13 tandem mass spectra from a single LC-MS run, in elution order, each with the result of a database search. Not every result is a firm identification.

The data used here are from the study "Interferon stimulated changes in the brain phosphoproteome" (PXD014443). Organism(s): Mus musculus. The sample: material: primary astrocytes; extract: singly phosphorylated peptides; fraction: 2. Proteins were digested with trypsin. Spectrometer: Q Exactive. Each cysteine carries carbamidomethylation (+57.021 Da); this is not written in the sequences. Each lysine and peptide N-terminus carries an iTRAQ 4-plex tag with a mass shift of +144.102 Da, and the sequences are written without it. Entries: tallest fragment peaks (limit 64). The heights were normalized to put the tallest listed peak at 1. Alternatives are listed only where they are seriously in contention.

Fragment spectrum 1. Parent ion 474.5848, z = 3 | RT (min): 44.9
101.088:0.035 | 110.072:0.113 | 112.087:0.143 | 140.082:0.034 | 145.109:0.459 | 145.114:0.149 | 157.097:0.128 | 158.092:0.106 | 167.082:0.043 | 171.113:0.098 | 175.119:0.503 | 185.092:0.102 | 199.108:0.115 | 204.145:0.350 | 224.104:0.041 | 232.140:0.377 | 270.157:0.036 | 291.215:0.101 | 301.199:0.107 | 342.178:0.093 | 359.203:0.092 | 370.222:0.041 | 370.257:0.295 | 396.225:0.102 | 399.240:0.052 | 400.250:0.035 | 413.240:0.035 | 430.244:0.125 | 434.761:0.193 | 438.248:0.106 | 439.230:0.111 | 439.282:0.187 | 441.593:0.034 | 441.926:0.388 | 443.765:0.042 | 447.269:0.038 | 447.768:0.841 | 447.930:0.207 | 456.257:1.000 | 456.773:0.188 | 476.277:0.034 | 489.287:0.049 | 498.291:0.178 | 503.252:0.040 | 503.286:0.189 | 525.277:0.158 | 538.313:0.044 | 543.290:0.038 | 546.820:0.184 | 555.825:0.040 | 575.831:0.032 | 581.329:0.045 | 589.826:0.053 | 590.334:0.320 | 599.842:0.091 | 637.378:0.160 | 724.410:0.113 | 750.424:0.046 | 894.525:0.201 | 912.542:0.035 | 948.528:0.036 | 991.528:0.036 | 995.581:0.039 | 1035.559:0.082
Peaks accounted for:
456.257: y4
447.768: y7-H3PO4++
175.119: y1
145.109: cleaved tag
441.926: parent-H3PO4+++
232.140: b1
204.145: a1
370.257: int(PK)
894.525: y7-H3PO4
434.761: b6-H3PO4++
546.820: y9-H3PO4++
498.291: y8-H3PO4++
525.277: y5-H3PO4
112.087: immonium R-NH3
157.097: int(PS-CO)
430.244: b3
199.108: int(PT)
439.230: y4-NH3
301.199: a2
438.248: y4-H2O
158.092: y1-NH3
185.092: int(PS)
171.113: int(PT-CO)
342.178: y3-NH3
359.203: y3
399.240: y6-H3PO4++
167.082: int(PS-H2O)
995.581: y8-H3PO4
400.250: b5++
Ranking: {"SPTPKS[Phospho]PPSR": "high"}
PTMs: phosphorylation on S6 | Precursor error: +0.5 ppm | Intensity explained: 70%

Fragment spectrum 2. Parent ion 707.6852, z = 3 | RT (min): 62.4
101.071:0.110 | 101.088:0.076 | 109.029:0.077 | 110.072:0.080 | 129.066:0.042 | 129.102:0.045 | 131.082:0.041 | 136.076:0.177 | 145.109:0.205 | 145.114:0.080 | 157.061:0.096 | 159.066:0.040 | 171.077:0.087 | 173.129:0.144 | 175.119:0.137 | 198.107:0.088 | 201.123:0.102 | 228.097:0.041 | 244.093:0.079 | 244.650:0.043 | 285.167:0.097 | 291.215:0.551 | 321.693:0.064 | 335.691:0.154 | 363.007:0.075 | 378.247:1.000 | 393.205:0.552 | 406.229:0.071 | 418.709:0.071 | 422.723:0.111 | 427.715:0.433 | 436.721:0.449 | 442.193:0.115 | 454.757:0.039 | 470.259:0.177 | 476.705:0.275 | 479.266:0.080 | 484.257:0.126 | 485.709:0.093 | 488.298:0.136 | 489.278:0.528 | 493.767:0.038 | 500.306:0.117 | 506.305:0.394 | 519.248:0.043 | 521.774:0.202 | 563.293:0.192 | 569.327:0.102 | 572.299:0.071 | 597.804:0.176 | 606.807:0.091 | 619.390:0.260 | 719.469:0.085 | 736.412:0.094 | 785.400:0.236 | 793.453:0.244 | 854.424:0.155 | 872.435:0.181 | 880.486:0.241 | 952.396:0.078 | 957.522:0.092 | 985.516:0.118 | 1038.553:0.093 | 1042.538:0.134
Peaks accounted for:
378.247: y2
393.205: b6-H3PO4++
291.215: y1
489.278: y3-NH3
436.721: b7-H3PO4++
506.305: y3
476.705: b7-H2O++
619.390: y4
793.453: y6
880.486: y7
785.400: b6-H3PO4
145.109: cleaved tag
521.774: b9-H3PO4++
872.435: b7-H3PO4
335.691: b5-H3PO4++
173.129: int(SL-CO)
488.298: y3-H2O
1042.538: b9-H3PO4
985.516: b8-H3PO4
500.306: b3
442.193: b6++
101.071: immonium Q
201.123: int(SL)
569.327: b4-H3PO4
285.167: b4-H3PO4++
485.709: b7++
1038.553: y9
952.396: b7-H2O
572.299: b10-H3PO4++
244.650: y3-H2O++
Ranking: {"RAQS[Phospho]TDSLGTSSSLQSK": "fairly high", "RAQST[Phospho]DSLGTSSSLQSK": "very low"}
PTMs: phosphorylation on S4 | Precursor error: -0.8 ppm | Intensity explained: 67% | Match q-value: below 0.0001

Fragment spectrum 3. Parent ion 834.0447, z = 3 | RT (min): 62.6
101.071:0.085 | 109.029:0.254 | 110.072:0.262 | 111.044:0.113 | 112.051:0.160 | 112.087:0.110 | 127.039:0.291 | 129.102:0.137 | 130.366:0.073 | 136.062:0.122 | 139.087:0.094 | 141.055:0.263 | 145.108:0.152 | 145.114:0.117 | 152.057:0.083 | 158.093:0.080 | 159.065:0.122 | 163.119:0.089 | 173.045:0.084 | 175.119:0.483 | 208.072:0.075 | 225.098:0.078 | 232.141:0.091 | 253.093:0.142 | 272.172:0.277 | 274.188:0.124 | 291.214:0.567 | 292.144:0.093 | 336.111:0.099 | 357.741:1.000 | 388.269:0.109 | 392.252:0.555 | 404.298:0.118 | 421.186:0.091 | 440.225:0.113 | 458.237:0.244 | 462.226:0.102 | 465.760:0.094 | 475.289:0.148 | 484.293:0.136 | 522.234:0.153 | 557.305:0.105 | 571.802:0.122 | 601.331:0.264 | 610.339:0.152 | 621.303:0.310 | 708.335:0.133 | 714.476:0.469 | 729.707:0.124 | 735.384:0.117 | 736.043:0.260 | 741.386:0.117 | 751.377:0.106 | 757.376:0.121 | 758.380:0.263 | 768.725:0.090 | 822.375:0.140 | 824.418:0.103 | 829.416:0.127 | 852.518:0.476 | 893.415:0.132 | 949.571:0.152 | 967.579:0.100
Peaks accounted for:
357.741: y5++
291.214: y1
392.252: y6-H3PO4++
714.476: y5
621.303: b4
758.380: b6-CH4SO
458.237: b3-CH4SO
522.234: b3
145.108: cleaved tag
822.375: b6
484.293: y8-H3PO4++
708.335: b5
893.415: b7
829.416: b7-CH4SO
274.188: y1-NH3
404.298: y2
112.087: immonium R-NH3
557.305: b4-CH4SO
967.579: y8-H3PO4
292.144: b1
421.186: b2
Ranking: {"M[Oxidation]ETVSNASS[Phospho]SSNPSS[Phospho]PGRIK": "very low", "M[Oxidation]ETVSNASSS[Phospho]SNPSS[Phospho]PGRIK": "very low", "M[Oxidation]ETVSNAS[Phospho]SSSNPSS[Phospho]PGRIK": "very low", "M[Oxidation]ETVSNASSSS[Phospho]NPSS[Phospho]PGRIK": "very low"}

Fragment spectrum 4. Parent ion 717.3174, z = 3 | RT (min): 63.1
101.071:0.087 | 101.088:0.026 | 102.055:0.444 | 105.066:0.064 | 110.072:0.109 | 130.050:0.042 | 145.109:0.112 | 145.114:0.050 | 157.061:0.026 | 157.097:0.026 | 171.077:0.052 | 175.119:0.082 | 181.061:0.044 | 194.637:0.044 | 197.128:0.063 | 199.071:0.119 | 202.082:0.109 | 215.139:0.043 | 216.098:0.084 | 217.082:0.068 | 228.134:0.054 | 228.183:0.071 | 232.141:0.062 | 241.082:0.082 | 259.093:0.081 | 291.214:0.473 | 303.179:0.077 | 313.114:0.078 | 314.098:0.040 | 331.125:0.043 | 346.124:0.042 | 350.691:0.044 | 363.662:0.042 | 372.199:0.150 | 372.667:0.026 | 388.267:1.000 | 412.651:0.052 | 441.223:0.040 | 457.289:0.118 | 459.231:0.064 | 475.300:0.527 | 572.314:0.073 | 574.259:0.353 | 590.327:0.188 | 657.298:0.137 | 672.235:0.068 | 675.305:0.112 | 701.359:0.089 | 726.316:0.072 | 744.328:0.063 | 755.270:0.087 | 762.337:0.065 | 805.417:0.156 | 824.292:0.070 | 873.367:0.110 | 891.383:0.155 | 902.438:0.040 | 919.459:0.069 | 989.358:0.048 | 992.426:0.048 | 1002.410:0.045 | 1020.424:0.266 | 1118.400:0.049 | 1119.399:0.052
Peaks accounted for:
388.267: y2
475.300: y3
291.214: y1
102.055: immonium E
574.259: b5-H3PO4
1020.424: b9-H3PO4
590.327: y4
805.417: y6
891.383: b8-H3PO4
372.199: b3-H3PO4
199.071: int(DT-H2O)
457.289: y3-H2O
675.305: b6-H3PO4
145.109: cleaved tag
202.082: int(NS)
701.359: y5-NH3
101.071: immonium Q
755.270: b6-H2O
216.098: int(SQ)
241.082: int(EE-H2O)
259.093: int(EE)
313.114: int(SQD-H2O)
303.179: b2
572.314: y4-H2O
919.459: y7
217.082: int(DT)
672.235: b5
762.337: b7-H3PO4
459.231: b4-H3PO4
232.141: b1
228.134: int(LN)
1119.399: b9 M+1
1118.400: b9
989.358: b8
194.637: y2++
350.691: y5-H2O++
331.125: int(SQD)
346.124: int(SEE)
902.438: y7-NH3
Ranking: {"SAS[Phospho]SDTSEELNSQDSPK": "fairly high", "SASS[Phospho]DTSEELNSQDSPK": "very low"}
PTMs: phosphorylation on S3 | Precursor error: +0.0 ppm | Intensity explained: 80% | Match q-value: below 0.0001

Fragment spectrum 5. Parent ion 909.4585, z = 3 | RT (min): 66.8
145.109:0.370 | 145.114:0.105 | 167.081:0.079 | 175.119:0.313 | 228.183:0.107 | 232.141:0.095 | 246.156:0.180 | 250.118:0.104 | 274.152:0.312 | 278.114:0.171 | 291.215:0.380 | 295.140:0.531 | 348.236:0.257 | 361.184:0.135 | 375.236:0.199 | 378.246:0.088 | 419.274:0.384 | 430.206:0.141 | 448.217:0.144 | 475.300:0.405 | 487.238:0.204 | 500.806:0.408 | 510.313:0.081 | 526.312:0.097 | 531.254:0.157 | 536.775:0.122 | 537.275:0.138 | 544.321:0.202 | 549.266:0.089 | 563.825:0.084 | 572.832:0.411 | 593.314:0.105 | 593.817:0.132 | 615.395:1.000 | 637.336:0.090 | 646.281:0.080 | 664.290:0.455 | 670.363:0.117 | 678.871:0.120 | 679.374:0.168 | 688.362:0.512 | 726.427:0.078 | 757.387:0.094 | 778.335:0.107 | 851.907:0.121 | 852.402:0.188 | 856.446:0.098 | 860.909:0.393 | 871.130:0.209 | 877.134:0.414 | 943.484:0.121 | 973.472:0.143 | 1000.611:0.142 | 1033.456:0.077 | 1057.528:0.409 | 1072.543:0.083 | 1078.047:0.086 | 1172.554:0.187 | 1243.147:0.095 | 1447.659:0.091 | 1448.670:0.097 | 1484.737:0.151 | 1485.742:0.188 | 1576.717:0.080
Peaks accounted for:
572.832: y9-H3PO4++
500.806: y7-H3PO4++
475.300: y3
291.215: y1
145.109: cleaved tag
487.238: b7++
544.321: y4-H3PO4
1485.742: b12 M+1
679.374: y11-H3PO4++ M+1
1484.737: b12
973.472: b7
1000.611: y7-H3PO4
537.275: b8++ M+1
593.817: b9++ M+1
536.775: b8++
678.871: y11-H3PO4++
593.314: b9++
232.141: b1
378.246: y2
1072.543: b8
Ranking: {"SPERTEEVLSPDGSPSKS[Phospho]PSK": "fairly high"}
PTMs: phosphorylation on S18 | Precursor error: -0.0 ppm | Intensity explained: 31%

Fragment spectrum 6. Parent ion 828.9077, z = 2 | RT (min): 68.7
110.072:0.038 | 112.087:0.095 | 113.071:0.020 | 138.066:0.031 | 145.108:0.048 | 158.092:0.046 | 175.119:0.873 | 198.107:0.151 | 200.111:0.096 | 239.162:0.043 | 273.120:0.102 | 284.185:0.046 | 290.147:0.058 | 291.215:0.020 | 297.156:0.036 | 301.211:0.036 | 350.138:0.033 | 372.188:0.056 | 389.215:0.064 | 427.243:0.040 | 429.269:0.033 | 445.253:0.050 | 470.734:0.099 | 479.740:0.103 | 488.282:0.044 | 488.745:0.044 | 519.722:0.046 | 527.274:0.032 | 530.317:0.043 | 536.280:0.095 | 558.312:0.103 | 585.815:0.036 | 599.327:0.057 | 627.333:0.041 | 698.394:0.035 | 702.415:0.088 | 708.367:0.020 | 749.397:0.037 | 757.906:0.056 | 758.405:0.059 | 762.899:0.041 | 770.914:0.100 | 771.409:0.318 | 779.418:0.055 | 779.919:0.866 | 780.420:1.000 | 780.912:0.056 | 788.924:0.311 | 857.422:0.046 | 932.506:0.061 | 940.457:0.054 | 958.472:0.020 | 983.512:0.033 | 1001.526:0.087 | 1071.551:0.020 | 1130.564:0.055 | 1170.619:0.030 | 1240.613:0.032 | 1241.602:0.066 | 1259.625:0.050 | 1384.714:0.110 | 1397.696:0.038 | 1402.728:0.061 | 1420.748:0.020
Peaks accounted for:
780.420: parent-H3PO4++ M+1
175.119: y1
779.919: parent-H3PO4++
1384.714: b11-H3PO4
558.312: b3
479.740: b7-H3PO4++
273.120: y2-NH3
112.087: immonium R-NH3
536.280: b8-H3PO4++
702.415: y6
1001.526: y9-H3PO4
389.215: y3
932.506: y8
290.147: y2
372.188: y3-NH3
1130.564: y10-H3PO4
145.108: cleaved tag
519.722: b7-H2O++
158.092: y1-NH3
857.422: b6-H3PO4
488.282: y4
530.317: a3
627.333: b4-H3PO4
585.815: b9-H3PO4++
301.211: b1
429.269: b2
1170.619: b9-H3PO4
1071.551: b8-H3PO4
958.472: b7-H3PO4
Ranking: {"RQES[Phospho]TETLVVDR": "high"}
PTMs: phosphorylation on S4 | Precursor error: +0.4 ppm | Intensity explained: 65% | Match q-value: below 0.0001

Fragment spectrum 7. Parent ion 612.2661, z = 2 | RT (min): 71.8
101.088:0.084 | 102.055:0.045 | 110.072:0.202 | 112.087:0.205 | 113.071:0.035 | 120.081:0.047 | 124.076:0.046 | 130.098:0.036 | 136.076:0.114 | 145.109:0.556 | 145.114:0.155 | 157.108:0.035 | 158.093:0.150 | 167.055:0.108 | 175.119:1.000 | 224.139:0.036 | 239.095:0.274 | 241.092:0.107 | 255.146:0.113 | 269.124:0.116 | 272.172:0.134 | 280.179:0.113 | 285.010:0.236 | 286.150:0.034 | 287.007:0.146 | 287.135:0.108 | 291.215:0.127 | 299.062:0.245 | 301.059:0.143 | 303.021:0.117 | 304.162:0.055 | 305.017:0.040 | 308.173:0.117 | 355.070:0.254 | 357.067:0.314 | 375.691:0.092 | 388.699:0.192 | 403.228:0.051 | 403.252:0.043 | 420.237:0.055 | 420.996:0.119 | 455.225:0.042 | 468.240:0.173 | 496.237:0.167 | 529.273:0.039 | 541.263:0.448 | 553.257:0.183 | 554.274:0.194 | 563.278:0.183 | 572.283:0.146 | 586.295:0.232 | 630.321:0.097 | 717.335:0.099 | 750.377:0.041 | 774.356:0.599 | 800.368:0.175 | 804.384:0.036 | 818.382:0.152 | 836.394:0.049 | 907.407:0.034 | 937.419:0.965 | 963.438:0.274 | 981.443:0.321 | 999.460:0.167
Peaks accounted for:
175.119: y1
145.109: cleaved tag
112.087: immonium R-NH3
563.278: parent-H3PO4++
553.257: b4
468.240: a3
496.237: b3
818.382: y8-H3PO4
158.093: y1-NH3
308.173: b1
136.076: immonium Y
280.179: a1
287.135: y2-NH3
630.321: y6-H3PO4
304.162: y2
403.228: y3
102.055: immonium E
157.108: y1-H2O
286.150: y2-H2O
Ranking: {"YGMGTS[Phospho]VER": "medium", "YGMGT[Phospho]SVER": "very low"}

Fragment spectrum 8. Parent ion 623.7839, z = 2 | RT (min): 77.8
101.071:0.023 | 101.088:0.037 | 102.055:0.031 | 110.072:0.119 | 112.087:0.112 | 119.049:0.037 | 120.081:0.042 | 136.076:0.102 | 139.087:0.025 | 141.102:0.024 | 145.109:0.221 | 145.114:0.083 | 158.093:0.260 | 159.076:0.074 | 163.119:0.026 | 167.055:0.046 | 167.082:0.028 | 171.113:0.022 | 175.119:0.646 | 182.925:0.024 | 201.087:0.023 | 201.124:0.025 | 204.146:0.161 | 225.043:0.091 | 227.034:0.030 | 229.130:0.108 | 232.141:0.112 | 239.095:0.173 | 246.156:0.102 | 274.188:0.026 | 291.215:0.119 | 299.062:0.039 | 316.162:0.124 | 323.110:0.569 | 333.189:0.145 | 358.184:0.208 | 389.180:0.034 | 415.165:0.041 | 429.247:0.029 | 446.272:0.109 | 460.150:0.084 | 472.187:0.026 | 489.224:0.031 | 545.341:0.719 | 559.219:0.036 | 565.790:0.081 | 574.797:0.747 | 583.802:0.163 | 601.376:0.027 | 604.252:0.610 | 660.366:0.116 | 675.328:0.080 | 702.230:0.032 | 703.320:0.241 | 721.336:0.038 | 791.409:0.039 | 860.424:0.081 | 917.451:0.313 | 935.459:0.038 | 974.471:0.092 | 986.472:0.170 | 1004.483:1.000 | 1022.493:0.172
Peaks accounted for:
574.797: parent-H3PO4++
545.341: y5
175.119: y1
604.252: b5-H3PO4
917.451: y9-H3PO4
158.093: y1-NH3
703.320: b6-H3PO4
145.109: cleaved tag
358.184: b3-H3PO4
204.146: a1
333.189: y3
316.162: y3-NH3
660.366: y6
112.087: immonium R-NH3
232.141: b1
446.272: y4
229.130: y2-NH3
246.156: y2
974.471: b9-H3PO4
860.424: y8-H3PO4
159.076: int(SA)
791.409: y7
702.230: b5
489.224: b4-H3PO4
429.247: y4-NH3
201.124: int(IS)
Ranking: {"SGS[Phospho]MDVISAR": "high"}
PTMs: phosphorylation on S3 | Precursor error: -1.1 ppm | Intensity explained: 59%

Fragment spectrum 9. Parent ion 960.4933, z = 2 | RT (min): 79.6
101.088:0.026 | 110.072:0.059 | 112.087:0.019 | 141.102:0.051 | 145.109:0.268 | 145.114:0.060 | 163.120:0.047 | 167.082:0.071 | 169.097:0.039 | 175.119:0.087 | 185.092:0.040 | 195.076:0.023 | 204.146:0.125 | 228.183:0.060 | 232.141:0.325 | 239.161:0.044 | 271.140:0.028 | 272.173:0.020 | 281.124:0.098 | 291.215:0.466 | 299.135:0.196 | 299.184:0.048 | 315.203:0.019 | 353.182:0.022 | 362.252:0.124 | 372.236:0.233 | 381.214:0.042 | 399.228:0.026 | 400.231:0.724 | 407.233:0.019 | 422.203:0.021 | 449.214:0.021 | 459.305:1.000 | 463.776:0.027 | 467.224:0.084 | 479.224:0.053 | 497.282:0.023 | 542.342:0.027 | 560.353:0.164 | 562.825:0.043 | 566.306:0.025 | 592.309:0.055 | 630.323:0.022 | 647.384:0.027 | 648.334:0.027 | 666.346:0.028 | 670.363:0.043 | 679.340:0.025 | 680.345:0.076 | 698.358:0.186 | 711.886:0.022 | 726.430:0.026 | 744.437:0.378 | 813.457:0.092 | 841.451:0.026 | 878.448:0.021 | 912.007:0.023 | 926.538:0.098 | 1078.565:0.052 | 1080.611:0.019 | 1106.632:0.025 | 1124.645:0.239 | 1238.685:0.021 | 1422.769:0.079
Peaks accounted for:
459.305: y3
400.231: b3
291.215: y1
744.437: y6
232.141: b1
145.109: cleaved tag
1124.645: y10-H3PO4
372.236: a3
299.135: int(PSN)
698.358: b6
560.353: y4
204.146: a1
362.252: y2
281.124: int(PSN-H2O)
926.538: y8-H3PO4
813.457: y7-H3PO4
467.224: int(PAPSN)
1422.769: y13-H3PO4
680.345: b6-H2O
167.082: int(PS-H2O)
1078.565: b10-H3PO4
141.102: int(PA-CO)
562.825: y10-H3PO4++
670.363: a6
185.092: int(PS)
169.097: int(PA)
542.342: y4-H2O
463.776: y8-H3PO4++
647.384: y5
726.430: y6-H2O
566.306: b5-H2O
497.282: b4
353.182: int(PAPS)
711.886: y13-H3PO4++
1238.685: y11-H3PO4
878.448: b8-H2O
Ranking: {"SPAPSNPTLS[Phospho]PSTPAK": "high"}
PTMs: phosphorylation on S10 | Precursor error: +3.9 ppm | Intensity explained: 85%

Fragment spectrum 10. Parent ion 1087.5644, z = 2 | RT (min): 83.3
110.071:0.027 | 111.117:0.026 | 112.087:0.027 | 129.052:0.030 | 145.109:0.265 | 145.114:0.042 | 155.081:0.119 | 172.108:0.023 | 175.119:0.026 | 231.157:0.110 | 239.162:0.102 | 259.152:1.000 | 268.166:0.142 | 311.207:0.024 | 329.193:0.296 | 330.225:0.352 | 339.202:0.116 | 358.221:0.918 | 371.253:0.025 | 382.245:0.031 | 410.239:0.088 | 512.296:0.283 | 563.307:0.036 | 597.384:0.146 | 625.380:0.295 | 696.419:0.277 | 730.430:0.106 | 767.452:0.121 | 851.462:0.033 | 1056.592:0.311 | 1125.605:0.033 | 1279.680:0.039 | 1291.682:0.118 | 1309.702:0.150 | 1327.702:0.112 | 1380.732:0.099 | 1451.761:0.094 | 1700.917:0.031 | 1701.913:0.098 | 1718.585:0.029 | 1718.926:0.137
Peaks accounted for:
259.152: b1
358.221: b2
330.225: a2
1056.592: y8
329.193: y3
625.380: b5
512.296: b4
696.419: b6
145.109: cleaved tag
1309.702: y11-H3PO4
597.384: a5
268.166: int(PGL)
1718.926: y16-H3PO4
767.452: b7
155.081: int(PG)
339.202: int(PGLA)
231.157: a1
730.430: y5
1380.732: y12-H3PO4
1451.761: y13-H3PO4
410.239: int(PGLAA)
563.307: y9-H3PO4++
1125.605: y9-H3PO4
112.087: immonium R-NH3
175.119: y1
Ranking: {"NVPGLAAPSS[Phospho]PTQKEGPR": "fairly high"}
PTMs: phosphorylation on S10 | Precursor error: +0.3 ppm | Intensity explained: 88%

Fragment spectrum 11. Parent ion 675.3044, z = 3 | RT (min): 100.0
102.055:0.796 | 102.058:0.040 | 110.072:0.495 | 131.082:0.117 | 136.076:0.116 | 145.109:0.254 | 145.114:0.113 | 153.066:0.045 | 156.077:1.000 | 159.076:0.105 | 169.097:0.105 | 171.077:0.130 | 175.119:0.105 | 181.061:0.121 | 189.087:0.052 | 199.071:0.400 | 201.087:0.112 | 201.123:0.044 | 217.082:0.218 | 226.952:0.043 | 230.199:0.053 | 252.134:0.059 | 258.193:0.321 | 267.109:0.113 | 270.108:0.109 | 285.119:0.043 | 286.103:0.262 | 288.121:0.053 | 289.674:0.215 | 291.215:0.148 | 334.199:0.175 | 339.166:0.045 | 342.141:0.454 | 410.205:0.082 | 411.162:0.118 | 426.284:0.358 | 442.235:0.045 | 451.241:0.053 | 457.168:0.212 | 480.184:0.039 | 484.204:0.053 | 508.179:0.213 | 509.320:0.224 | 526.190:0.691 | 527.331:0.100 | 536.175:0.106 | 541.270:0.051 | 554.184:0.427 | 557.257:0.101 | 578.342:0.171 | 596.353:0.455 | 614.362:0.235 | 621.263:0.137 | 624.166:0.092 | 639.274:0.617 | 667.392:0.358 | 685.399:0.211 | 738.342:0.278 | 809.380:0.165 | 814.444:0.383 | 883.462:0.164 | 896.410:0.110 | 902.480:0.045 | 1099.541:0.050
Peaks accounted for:
156.077: y1
102.055: immonium E
526.190: y5-H3PO4
639.274: y6-H3PO4
110.072: immonium H
596.353: b5-H2O
342.141: y3
199.071: int(ES-H2O)
814.444: b7
426.284: b3
667.392: b6-H2O
258.193: b1
738.342: y7-H3PO4
145.109: cleaved tag
614.362: b5
509.320: b4-H2O
217.082: int(ES)
457.168: y4
685.399: b6
809.380: y8-H3PO4
883.462: b8-H2O
621.263: y12-H3PO4++
171.077: int(TS-H2O)
131.082: int(SA-CO)
267.109: y2-H2O
201.087: int(AE)
896.410: y9-H3PO4
270.108: int(SAE-H2O)
159.076: int(SA)
169.097: int(PA)
557.257: int(PATSAE)
527.331: b4
624.166: y5
230.199: a1
288.121: int(SAE)
189.087: int(TS)
1099.541: b10-H2O
285.119: y2
Ranking: {"LPATSAESESAVIS[Phospho]DGEH": "high"}
PTMs: phosphorylation on S14 | Precursor error: +0.4 ppm | Intensity explained: 77% | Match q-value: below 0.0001

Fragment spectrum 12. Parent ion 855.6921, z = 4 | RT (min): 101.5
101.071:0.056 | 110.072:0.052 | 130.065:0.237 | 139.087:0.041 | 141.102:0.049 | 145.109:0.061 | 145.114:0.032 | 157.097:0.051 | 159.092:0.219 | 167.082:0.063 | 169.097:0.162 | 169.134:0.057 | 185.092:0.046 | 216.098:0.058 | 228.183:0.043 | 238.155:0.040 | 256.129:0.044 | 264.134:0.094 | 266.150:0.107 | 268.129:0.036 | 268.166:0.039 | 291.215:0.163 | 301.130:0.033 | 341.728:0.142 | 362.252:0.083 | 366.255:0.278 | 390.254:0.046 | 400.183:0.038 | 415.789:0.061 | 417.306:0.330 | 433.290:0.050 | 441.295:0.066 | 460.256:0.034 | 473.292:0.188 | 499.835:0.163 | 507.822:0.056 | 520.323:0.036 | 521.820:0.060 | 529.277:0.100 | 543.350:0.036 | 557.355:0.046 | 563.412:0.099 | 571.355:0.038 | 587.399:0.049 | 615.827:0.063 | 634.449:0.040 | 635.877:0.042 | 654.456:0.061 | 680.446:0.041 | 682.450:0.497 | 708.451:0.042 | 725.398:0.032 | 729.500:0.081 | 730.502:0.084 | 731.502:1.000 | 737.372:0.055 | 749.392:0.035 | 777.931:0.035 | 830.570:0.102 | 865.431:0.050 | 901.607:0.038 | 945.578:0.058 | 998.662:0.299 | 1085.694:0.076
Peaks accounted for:
731.502: y4
682.450: b4
417.306: b1
998.662: y7
366.255: y4++
159.092: immonium W
473.292: b7-H3PO4++
291.215: y1
499.835: y7++
169.097: int(PA)
341.728: b4++
266.150: int(PPA)
830.570: y5
563.412: y2
1085.694: y8
441.295: int(PAK)
167.082: int(PS-H2O)
145.109: cleaved tag
415.789: y5++
654.456: a4
521.820: b8-H3PO4++
945.578: b7-H3PO4
216.098: int(QS)
101.071: immonium Q
157.097: int(PS-CO)
141.102: int(PA-CO)
390.254: b5++
185.092: int(PS)
256.129: int(SPA)
708.451: int(PAVPAK)
634.449: y3
268.166: int(PAV)
400.183: int(PSTN)
571.355: b9-H3PO4++
901.607: y6
543.350: y8++
460.256: int(PPAPP)
301.130: int(NW)
Ranking: {"KPPAPPS[Phospho]PVQSQS[Phospho]PSTNWSPAVPAKK": "low", "KPPAPPS[Phospho]PVQSQSPS[Phospho]TNWSPAVPAKK": "very low", "KPPAPPS[Phospho]PVQS[Phospho]QSPSTNWSPAVPAKK": "very low", "KPPAPPS[Phospho]PVQSQSPST[Phospho]NWSPAVPAKK": "very low"}

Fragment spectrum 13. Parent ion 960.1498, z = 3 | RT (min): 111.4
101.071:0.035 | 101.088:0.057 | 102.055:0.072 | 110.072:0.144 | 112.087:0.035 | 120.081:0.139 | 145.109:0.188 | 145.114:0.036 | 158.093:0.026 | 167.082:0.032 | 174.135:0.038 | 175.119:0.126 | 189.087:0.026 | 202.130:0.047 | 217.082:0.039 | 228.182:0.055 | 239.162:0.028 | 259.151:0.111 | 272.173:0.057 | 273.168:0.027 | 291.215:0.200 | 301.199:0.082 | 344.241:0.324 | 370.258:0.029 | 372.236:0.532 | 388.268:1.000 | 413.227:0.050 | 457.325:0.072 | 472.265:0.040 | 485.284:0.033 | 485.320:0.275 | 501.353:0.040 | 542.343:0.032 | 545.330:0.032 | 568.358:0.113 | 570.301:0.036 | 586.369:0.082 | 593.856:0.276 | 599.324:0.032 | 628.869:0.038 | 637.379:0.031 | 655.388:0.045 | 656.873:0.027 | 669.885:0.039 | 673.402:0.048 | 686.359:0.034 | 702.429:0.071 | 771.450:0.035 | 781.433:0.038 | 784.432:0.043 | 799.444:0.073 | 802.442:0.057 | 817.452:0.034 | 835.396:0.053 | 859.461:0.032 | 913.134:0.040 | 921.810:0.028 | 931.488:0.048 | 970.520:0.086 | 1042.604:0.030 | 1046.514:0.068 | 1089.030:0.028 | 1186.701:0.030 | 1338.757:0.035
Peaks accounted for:
388.268: y2
372.236: b3
344.241: a3
593.856: y8++
485.320: b4
291.215: y1
145.109: cleaved tag
120.081: immonium F
568.358: b5-H2O
259.151: b2
586.369: b5
799.444: y6-H2O
102.055: immonium E
457.325: a4
702.429: y5
1046.514: b9
802.442: b7
931.488: b8
673.402: b6
202.130: b1
655.388: b6-H2O
784.432: b7-H2O
501.353: y3
217.082: int(SE)
174.135: a1
686.359: int(PKDNS)
817.452: y6
485.284: int(PKD)
599.324: int(PKDN)
545.330: y7++
1186.701: y8
370.258: y2-H2O
189.087: int(TS)
Ranking: {"GGLLTSEEDS[Phospho]GFSTSPKDNSLPK": "very low", "GGLLTSEEDSGFSTS[Phospho]PKDNSLPK": "very low", "GGLLTSEEDSGFS[Phospho]TSPKDNSLPK": "very low", "GGLLTSEEDSGFST[Phospho]SPKDNSLPK": "very low"}